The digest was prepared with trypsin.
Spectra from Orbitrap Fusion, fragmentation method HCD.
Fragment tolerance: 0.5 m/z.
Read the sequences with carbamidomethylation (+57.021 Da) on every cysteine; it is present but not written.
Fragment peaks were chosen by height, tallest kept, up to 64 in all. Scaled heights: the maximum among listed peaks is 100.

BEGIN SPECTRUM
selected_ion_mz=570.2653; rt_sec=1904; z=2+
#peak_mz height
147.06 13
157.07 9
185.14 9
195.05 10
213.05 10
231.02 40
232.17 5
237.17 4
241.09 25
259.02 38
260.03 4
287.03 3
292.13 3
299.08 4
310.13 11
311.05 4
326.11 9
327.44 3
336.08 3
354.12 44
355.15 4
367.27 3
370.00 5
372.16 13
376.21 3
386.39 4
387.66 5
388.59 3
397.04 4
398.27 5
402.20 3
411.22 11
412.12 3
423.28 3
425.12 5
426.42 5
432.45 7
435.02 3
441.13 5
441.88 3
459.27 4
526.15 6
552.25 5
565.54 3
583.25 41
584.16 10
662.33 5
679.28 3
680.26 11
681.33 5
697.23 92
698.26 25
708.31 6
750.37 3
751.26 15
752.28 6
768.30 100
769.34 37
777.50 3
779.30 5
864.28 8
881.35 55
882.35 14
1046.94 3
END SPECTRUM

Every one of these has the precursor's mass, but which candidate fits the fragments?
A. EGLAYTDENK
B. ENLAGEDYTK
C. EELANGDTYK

C - EELANGDTYK. Count of matched b and y ions: 3 for A, 3 for B and 12 for C.

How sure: high, 99%
Peak assignments:
- 147.06: y1
- 231.02: a2
- 241.09: b2-H2O
- 259.02: b2
- 310.13: y2
- 354.12: b3-H2O
- 355.15: b3-H2O isotope
- 372.16: b3
- 411.22: y3
- 412.12: y3 isotope
- 425.12: b4-H2O
- 441.13: y8(2+)
- 526.15: y4
- 583.25: y5
- 584.16: y5 isotope
- 679.28: y6-H2O
- 680.26: y6-NH3
- 681.33: y6-NH3 isotope
- 697.23: y6
- 698.26: y6 isotope
- 750.37: y7-H2O
- 751.26: y7-NH3
- 752.28: y7-NH3 isotope
- 768.30: y7
- 769.34: y7 isotope
- 864.28: y8-NH3
- 881.35: y8
- 882.35: y8 isotope